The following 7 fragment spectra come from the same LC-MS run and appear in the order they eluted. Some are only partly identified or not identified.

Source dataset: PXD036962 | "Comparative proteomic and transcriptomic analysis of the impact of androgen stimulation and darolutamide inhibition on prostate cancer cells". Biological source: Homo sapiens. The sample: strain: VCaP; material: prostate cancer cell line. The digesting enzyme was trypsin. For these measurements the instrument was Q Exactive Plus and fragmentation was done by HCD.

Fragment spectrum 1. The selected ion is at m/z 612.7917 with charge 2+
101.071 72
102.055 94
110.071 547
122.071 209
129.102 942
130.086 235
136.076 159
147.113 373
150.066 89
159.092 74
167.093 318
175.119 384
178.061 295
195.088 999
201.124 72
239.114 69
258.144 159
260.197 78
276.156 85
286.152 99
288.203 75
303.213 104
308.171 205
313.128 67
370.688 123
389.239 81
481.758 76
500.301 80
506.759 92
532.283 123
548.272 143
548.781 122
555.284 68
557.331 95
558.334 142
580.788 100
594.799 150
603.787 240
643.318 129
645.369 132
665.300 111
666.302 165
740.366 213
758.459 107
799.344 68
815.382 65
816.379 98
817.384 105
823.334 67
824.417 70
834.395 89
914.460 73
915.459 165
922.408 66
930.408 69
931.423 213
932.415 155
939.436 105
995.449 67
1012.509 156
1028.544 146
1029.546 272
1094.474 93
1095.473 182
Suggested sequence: ERDMQYVQR (prob. 0.90)
Modifications: none
Molecular formula: C50H81N17O17S
Mass error: -2.3 ppm
From protein: Cytoplasmic 60S subunit biogenesis factor ZNF622 (ZNF622, Q969S3)
Identified fragments: [(101.071, "immonium Q"), (102.055, "a(1)"), (136.076, "immonium Y"), (175.119, "y(1)"), (286.152, "b(2)"), (548.272, "y(8)++"), (603.787, "precursor-H2O++"), (823.334, "b(6)"), (922.408, "b(7)"), (939.436, "y(7)")]

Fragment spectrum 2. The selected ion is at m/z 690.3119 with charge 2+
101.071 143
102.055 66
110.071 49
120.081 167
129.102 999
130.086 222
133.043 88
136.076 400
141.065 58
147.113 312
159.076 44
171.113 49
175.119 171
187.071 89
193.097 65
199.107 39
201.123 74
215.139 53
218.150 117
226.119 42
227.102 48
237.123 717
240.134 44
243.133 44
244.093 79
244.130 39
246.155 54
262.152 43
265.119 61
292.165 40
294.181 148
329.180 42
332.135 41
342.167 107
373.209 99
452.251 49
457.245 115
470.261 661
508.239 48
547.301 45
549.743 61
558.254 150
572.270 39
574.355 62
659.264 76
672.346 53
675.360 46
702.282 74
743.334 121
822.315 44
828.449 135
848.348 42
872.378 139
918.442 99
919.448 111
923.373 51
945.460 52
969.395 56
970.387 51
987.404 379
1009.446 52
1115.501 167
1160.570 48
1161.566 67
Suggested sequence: TYKDEGNDYFK (prob. 0.99)
Modifications: none
Molecular formula: C62H86N14O22
Mass error: +3.7 ppm
From protein: Tetratricopeptide repeat protein 4 (TTC4, O95801)
Identified fragments: [(102.055, "immonium E"), (120.081, "immonium F"), (129.102, "y(1)-H2O"), (130.086, "y(1)-NH3"), (136.076, "immonium Y"), (147.113, "y(1)"), (159.076, "internal EG-CO"), (187.071, "internal EG"), (237.123, "a(2)"), (244.130, "internal KD"), (265.119, "b(2)"), (292.165, "internal YK"), (294.181, "y(2)"), (457.245, "y(3)"), (508.239, "b(4)"), (549.743, "y(9)-NH3++"), (558.254, "y(9)++"), (572.270, "y(4)"), (743.334, "y(6)"), (872.378, "y(7)"), (923.373, "b(8)"), (969.395, "y(8)-H2O"), (970.387, "y(8)-NH3"), (987.404, "y(8)"), (1115.501, "y(9)")]

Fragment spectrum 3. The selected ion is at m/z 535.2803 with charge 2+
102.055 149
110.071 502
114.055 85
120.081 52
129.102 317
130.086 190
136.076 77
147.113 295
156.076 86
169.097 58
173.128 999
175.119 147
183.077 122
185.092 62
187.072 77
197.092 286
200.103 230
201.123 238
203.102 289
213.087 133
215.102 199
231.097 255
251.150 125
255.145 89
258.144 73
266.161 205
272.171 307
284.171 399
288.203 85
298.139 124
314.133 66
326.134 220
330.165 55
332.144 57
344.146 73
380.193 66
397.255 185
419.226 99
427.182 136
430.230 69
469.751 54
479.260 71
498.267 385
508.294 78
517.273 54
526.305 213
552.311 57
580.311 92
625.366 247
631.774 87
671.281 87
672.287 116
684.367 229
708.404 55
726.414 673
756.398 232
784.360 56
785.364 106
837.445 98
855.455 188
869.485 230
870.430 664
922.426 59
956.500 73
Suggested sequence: [Acetyl]-ATETVELHK (prob. 0.99)
Modifications: acetylation on the N-terminus
Molecular formula: C46H76N12O17
Mass error: +0.8 ppm
From protein: SAP domain-containing ribonucleoprotein (SARNP, P82979)
Identified fragments: [(102.055, "immonium E"), (110.071, "immonium H"), (114.055, "b(1)"), (129.102, "y(1)-H2O"), (130.086, "y(1)-NH3"), (147.113, "y(1)"), (197.092, "b(2)-H2O"), (215.102, "b(2)"), (266.161, "y(2)-H2O"), (284.171, "y(2)"), (314.133, "internal TET-H2O"), (326.134, "b(3)-H2O"), (330.165, "internal ETV"), (332.144, "internal TET"), (344.146, "b(3)"), (380.193, "internal ELH"), (397.255, "y(3)"), (419.226, "y(7)-H2O++"), (427.182, "b(4)-H2O"), (469.751, "y(8)-H2O++"), (479.260, "internal VELH"), (625.366, "y(5)"), (708.404, "y(6)-H2O"), (726.414, "y(6)"), (837.445, "y(7)-H2O"), (855.455, "y(7)"), (956.500, "y(8)")]

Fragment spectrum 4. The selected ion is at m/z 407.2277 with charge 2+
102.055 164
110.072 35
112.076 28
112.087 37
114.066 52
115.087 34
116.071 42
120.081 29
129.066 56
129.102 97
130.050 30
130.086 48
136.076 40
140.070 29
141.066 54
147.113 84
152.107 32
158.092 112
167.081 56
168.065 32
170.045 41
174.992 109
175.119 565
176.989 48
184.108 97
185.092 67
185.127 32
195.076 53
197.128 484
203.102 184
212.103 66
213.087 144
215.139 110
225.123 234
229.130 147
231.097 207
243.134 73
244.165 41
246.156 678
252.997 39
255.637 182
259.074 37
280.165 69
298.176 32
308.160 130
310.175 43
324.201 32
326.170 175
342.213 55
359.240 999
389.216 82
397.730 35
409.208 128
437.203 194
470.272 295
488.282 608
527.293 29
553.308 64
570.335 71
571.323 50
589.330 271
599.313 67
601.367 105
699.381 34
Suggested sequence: [Gln->pyro-Glu]-QTLELAR (prob. 0.50); or [Gln->pyro-Glu]-QTLEIAR (prob. 0.50)
Mass alone cannot separate the I and L versions.
Identified fragments (best match): [(102.055, "immonium E"), (112.087, "immonium R-NH3"), (158.092, "y(1)-NH3"), (175.119, "y(1)"), (185.092, "a(2)"), (185.127, "internal LA"), (195.076, "b(2)-H2O"), (197.128, "internal TL-H2O"), (213.087, "b(2)"), (215.139, "internal TL"), (225.123, "internal LE-H2O"), (229.130, "y(2)-NH3"), (243.134, "internal LE"), (246.156, "y(2)"), (298.176, "a(3)"), (308.160, "b(3)-H2O"), (326.170, "b(3)"), (342.213, "y(3)-NH3"), (359.240, "y(3)"), (437.203, "b(4)-H2O"), (470.272, "y(4)-H2O"), (488.282, "y(4)"), (601.367, "y(5)")]

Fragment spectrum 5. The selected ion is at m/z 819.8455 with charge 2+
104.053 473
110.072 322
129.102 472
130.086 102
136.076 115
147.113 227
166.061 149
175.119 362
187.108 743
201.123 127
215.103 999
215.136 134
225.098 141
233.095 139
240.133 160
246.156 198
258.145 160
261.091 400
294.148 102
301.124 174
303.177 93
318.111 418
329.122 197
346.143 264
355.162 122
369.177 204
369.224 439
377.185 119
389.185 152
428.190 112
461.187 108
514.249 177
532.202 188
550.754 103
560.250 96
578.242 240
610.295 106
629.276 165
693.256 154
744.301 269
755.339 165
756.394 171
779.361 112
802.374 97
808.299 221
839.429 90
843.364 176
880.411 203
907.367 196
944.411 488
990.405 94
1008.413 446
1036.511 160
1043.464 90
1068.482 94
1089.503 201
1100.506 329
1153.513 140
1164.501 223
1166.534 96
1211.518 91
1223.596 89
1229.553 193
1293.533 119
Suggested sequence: DVMEGVTVDDHM[Oxidation]M[Oxidation]K (prob. 0.99)
Modifications: oxidation on M12 and oxidation on M13
Molecular formula: C65H107N17O26S3
Mass error: +1.8 ppm
From protein: DBIRD complex subunit ZNF326 (ZNF326, Q5BKZ1)
Identified fragments: [(104.053, "immonium M"), (110.072, "immonium H"), (129.102, "y(1)-H2O"), (130.086, "y(1)-NH3"), (147.113, "y(1)"), (187.108, "a(2)"), (215.103, "b(2)"), (240.133, "internal GVT-H2O"), (258.145, "internal GVT"), (294.148, "y(2)"), (318.111, "internal MEG"), (346.143, "b(3)"), (377.185, "y(3)-CH4SO"), (532.202, "b(5)"), (578.242, "y(4)"), (744.301, "y(6)-CH4SO"), (808.299, "y(6)"), (843.364, "y(7)-CH4SO"), (907.367, "y(7)"), (944.411, "y(8)-CH4SO"), (990.405, "y(8)-H2O"), (1008.413, "y(8)"), (1100.506, "y(10)-CH4SO"), (1164.501, "y(10)"), (1229.553, "y(11)-CH4SO"), (1293.533, "y(11)")]

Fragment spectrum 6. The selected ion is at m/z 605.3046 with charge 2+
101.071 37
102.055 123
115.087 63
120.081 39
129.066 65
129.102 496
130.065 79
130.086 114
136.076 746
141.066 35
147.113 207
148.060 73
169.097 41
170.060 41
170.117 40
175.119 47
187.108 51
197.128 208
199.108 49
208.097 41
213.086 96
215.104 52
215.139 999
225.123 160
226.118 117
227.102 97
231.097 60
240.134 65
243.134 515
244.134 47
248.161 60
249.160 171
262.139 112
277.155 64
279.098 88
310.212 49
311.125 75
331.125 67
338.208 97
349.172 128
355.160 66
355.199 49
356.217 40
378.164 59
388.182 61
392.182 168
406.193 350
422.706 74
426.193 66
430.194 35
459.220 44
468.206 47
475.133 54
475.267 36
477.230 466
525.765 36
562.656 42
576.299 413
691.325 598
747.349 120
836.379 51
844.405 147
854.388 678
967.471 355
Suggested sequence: ELLYDVAGSDK (prob. 0.99)
Modifications: none
Molecular formula: C53H84N12O20
Mass error: +1.8 ppm
From protein: Phospholipase A and acyltransferase 3 (PLAAT3, P53816)
Identified fragments: [(101.071, "internal AG-CO"), (102.055, "a(1)"), (129.066, "internal AG"), (129.102, "y(1)-H2O"), (130.086, "y(1)-NH3"), (136.076, "immonium Y"), (147.113, "y(1)"), (187.108, "internal DV-CO"), (215.104, "internal DV"), (215.139, "a(2)"), (225.123, "b(2)-H2O"), (243.134, "b(2)"), (249.160, "internal LY-CO"), (262.139, "y(2)"), (277.155, "internal LY"), (279.098, "internal YD"), (331.125, "internal AGSD"), (338.208, "b(3)-H2O"), (349.172, "y(3)"), (356.217, "b(3)"), (378.164, "internal YDV"), (388.182, "y(4)-H2O"), (392.182, "internal LYD"), (406.193, "y(4)"), (459.220, "y(5)-H2O"), (477.230, "y(5)"), (576.299, "y(6)"), (691.325, "y(7)"), (836.379, "y(8)-H2O"), (854.388, "y(8)"), (967.471, "y(9)")]

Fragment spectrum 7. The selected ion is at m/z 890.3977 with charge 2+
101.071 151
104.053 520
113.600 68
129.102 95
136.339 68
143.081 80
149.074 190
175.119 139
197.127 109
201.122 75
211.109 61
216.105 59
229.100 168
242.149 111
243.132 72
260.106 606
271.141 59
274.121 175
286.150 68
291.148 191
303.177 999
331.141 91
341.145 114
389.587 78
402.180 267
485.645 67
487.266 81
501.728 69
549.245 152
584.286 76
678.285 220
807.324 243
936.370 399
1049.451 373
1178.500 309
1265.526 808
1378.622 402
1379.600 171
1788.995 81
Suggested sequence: AAMQLSELEEEMDQR (prob. 0.99)
Modifications: none
Molecular formula: C71H118N20O29S2
Mass error: -0.4 ppm
From protein: Ras and EF-hand domain-containing protein (RASEF, Q8IZ41)
Identified fragments: [(101.071, "immonium Q"), (104.053, "immonium M"), (143.081, "b(2)"), (175.119, "y(1)"), (201.122, "internal LS"), (242.149, "internal QL"), (243.132, "internal EL"), (260.106, "internal MQ"), (274.121, "b(3)"), (286.150, "y(2)-NH3"), (303.177, "y(2)"), (331.141, "internal AMQ"), (402.180, "b(4)"), (549.245, "y(4)"), (584.286, "b(6)-H2O"), (678.285, "y(5)"), (807.324, "y(6)"), (936.370, "y(7)"), (1049.451, "y(8)"), (1178.500, "y(9)"), (1265.526, "y(10)"), (1378.622, "y(11)")]